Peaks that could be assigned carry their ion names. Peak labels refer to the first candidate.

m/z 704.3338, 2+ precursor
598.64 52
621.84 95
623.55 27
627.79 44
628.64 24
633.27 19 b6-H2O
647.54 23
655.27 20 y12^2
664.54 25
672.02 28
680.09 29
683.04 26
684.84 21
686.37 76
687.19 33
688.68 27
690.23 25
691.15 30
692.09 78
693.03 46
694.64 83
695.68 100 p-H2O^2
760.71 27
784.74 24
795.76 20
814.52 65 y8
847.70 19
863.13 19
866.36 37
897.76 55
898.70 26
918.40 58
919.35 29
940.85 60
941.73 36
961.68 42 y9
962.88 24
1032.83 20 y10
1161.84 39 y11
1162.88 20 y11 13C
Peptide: VM(ox)EAFGGSGYFVK
Match confidence: confident, 99%
Formula: C65H94N14O19S
Calculated monoisotopic mass: 1406.6540 Da
Error: -0.7 ppm
Explained intensity: 21%
Residues whose order the peaks leave open: G6-K13

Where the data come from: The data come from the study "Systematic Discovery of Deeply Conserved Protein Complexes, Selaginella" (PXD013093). Material from Selaginella moellendorffii was analysed. Experimental condition: run type: fraction series; material: green tissue; extract: native protein extract, size exclusion chromatography; fraction: SEC fraction 06. The proteins were cleaved with trypsin. Data were collected on Orbitrap Fusion Lumos. Fragment tolerance: 0.5 m/z.